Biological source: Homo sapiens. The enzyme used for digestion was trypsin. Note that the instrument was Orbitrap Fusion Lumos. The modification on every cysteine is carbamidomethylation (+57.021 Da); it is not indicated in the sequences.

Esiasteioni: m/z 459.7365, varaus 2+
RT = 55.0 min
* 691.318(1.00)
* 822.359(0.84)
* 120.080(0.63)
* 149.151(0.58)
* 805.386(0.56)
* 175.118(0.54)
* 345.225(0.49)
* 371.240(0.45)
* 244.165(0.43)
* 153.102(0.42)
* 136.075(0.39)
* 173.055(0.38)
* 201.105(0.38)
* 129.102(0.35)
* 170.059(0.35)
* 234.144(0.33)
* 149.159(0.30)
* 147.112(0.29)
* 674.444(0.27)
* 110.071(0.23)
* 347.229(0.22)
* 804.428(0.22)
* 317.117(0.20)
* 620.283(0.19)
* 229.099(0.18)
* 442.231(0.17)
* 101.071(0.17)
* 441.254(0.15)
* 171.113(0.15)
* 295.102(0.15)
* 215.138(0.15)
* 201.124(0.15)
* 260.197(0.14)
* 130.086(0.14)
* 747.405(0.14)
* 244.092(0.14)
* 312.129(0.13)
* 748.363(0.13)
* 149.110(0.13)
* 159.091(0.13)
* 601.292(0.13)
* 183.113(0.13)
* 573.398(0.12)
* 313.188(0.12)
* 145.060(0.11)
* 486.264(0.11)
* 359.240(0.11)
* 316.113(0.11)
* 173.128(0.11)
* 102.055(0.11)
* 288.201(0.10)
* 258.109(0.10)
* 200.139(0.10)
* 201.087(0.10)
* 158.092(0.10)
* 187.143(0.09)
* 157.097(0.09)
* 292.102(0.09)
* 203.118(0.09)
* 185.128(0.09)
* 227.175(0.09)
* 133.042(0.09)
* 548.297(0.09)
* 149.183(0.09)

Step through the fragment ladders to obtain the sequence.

The precursor has m/z 459.7365 and charge 2+, which gives a neutral mass of 917.458 Da.

y ladder, read from the C-terminal end, beginning with water plus a proton (19.018):
y1 175.118: +156.100 = R
y3 371.240: +196.122 = perhaps P + V (order unknown)
y4 486.264: +115.024 = D
y5 601.292: +115.028 = D
y6 748.363: +147.071 = F
y7 805.386: +57.023 = G
Delta mass, final y ion to intact peptide (MH+): 113.08 = L/I

That gives LGFDD(196.122 Da)R; these steps do not settle the rest. L = Leu or Ile.

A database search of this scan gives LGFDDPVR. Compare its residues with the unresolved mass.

PV weighs 196.121, for the gap of 196.122.
Total: 917.461 Da calculated, 917.458 Da from the precursor.

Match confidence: 0.99
Annotated peaks:
imm. F	120.080
b2-18	153.102
y1-17	158.092
b2	171.113
y1	175.118
y3	371.240
y4	486.264
y5	601.292
y6	748.363
y7	805.386